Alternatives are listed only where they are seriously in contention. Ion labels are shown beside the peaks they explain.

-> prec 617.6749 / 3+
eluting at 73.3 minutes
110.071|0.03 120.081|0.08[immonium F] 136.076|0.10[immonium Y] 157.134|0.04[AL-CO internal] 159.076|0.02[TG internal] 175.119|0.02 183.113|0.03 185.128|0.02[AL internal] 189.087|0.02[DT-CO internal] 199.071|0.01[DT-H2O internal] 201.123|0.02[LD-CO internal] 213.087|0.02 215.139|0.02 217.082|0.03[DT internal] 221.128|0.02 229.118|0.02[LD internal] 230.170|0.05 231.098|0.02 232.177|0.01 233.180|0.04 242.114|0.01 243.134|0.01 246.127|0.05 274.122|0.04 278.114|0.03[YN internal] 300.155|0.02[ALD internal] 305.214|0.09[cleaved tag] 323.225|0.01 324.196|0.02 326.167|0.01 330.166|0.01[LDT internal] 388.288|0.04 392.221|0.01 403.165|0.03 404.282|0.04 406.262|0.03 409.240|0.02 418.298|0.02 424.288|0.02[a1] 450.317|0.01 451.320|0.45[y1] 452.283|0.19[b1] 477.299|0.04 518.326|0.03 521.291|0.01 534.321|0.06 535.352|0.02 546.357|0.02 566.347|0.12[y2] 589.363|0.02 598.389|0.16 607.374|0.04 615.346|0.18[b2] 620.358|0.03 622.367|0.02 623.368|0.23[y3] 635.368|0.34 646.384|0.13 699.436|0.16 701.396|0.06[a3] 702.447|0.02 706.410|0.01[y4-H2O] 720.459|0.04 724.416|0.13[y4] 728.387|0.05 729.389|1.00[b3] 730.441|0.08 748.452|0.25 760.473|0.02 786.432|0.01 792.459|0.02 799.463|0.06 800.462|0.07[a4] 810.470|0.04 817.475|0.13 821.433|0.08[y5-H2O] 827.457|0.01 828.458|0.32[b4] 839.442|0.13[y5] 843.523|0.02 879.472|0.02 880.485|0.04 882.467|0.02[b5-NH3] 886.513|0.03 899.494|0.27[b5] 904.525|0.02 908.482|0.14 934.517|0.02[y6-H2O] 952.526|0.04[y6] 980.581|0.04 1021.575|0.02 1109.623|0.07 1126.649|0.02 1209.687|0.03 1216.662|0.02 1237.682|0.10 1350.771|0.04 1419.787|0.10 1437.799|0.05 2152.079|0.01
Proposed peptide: [TMTpro]-FYNVALDTGDK[TMTpro]
Reliability: 99%
Modified residues: a TMTpro tag on the N-terminus and a TMTpro tag on K11; Error: -2.3 ppm; Bonds covered: 10 of 10; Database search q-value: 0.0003; Protein match: Cysteine sulfinic acid decarboxylase (Csad, Q64611); Species: Rattus norvegicus; Measured neutral mass: 1850.003 Da

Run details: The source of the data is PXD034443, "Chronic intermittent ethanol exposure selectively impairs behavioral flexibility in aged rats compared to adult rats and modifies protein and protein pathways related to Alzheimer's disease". This sample is of Rattus norvegicus origin. Experimental condition: material: hippocampus; time: aged (70 weeks old at start); tmt mix: ethanol gavage and water gavage rats; fraction: 8. Cleavage enzyme: trypsin. Spectra from Q Exactive HF.